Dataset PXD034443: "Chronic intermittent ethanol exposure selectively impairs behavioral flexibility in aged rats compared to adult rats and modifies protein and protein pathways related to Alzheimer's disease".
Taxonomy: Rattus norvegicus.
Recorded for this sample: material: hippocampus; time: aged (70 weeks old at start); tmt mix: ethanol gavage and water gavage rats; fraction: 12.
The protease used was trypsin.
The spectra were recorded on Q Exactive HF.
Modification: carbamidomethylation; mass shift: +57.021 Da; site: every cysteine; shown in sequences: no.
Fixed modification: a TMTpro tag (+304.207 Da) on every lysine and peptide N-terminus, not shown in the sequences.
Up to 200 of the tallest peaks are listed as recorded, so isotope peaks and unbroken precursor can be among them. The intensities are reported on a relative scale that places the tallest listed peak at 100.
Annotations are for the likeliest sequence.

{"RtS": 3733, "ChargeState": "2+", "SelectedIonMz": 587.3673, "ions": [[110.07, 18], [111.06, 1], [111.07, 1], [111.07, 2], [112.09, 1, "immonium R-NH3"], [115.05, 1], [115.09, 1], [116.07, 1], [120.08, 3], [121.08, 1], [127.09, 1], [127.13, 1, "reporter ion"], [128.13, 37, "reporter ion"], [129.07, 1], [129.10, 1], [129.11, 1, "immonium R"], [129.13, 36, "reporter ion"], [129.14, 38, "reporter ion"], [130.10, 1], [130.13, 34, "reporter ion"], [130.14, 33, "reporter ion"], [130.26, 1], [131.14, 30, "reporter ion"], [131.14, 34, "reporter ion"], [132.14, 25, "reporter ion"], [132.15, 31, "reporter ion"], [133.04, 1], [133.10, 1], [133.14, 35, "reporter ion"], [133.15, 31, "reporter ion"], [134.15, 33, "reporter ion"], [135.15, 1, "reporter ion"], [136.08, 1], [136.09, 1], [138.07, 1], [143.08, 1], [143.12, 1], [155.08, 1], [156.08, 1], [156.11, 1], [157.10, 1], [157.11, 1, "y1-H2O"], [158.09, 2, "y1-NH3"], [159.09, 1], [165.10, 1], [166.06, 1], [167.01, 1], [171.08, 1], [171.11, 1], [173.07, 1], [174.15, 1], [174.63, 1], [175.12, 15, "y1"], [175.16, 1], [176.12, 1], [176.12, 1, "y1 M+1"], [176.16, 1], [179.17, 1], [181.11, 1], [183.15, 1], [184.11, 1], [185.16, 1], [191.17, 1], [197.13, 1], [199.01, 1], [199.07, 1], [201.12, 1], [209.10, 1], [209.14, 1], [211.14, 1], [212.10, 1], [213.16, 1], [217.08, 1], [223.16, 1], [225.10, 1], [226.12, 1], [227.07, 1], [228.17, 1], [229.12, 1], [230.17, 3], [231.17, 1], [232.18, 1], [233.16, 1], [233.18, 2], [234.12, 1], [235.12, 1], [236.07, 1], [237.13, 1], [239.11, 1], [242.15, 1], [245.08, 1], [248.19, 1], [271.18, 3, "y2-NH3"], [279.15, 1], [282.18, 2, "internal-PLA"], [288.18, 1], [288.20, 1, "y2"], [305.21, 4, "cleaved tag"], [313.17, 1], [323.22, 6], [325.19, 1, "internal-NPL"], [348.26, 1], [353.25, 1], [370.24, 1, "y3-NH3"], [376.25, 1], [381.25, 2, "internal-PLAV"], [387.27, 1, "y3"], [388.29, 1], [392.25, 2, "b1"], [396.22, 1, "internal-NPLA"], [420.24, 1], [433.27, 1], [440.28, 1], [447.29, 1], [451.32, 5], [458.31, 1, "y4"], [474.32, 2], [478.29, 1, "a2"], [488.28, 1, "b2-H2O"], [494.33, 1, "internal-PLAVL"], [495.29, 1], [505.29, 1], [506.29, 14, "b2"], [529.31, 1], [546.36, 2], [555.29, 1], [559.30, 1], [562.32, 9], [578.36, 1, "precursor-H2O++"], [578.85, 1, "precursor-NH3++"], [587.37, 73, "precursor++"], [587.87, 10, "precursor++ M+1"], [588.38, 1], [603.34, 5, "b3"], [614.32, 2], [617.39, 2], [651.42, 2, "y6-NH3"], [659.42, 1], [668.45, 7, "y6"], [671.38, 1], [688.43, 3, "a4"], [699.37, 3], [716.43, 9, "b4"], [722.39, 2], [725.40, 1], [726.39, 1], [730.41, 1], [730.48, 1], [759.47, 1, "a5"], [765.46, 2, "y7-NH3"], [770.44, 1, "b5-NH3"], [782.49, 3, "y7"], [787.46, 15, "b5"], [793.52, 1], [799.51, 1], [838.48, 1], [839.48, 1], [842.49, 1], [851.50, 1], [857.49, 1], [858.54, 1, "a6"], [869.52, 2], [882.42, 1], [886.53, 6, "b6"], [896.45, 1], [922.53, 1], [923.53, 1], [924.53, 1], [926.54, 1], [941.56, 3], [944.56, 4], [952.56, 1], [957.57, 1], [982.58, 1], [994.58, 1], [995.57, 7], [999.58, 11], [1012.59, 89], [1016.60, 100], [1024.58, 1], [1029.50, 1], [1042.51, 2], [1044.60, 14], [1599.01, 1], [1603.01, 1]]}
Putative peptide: SNPLAVLR
Reliability: very high, 99%
Formula: C46[13C]7H93N13[15N]2O14
Calculated mass: 1172.7202 Da
Explained intensity: 63%
Probable co-eluting peptide: QLAIFCPHEALR, charge 3, m/z 586.99; its peaks: b2 546.36, b3 617.39, y6 722.39, b4 730.48, y7 882.42, y8 1029.50